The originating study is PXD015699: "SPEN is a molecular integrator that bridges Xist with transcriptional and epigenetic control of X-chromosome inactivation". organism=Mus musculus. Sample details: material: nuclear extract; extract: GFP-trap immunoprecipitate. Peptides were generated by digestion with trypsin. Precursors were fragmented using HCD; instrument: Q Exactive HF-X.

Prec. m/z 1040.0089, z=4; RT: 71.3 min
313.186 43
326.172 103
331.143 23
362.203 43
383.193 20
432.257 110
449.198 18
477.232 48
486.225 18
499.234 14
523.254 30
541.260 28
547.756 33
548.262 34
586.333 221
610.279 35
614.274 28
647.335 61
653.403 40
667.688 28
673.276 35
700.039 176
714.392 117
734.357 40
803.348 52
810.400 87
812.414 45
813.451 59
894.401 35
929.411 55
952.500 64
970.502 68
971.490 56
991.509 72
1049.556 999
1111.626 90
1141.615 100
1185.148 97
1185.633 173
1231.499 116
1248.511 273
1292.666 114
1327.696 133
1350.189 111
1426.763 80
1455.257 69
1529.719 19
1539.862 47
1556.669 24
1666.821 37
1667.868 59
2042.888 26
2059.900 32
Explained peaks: 432.257 y4, 486.225 y9 2+, 952.500 y17 2+, 667.688 y18 3+, 1049.556 y19 2+, 700.039 y19 3+, 1141.615 y21 2+, 1292.666 y25 2+, 1350.189 y26 2+, 1455.257 y28 2+, 970.502 y28 3+, 614.274 b5, 1248.511 b10, 673.276 b11 2+, 2059.900 b19, 477.232 y9-H2O 2+, 647.335 y12-NH3 2+, 1231.499 b10-NH3, 2042.888 b19-NH3, 326.172 int PID, 383.193 int PIDG, 541.260 int PIDGGT
Call: QNSHFSTMEWPIDGGTSLAPPPPQRDLLLTGHEDGTVR
Conf.: strong, 90%
Modifications: none
Calculated mass: 4156.0072 Da
Explained intensity: 58%
Bonds covered: 11 of 37
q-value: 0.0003
From protein: LLGL scribble cell polarity complex component 2 (Llgl2, Q3TJ91)
Protein positions: 411-448
Order not shown by the fragments: Q1-F5, S6-W10, G14-S17, L18-A19, P22-L29, T30-D34, G35-R38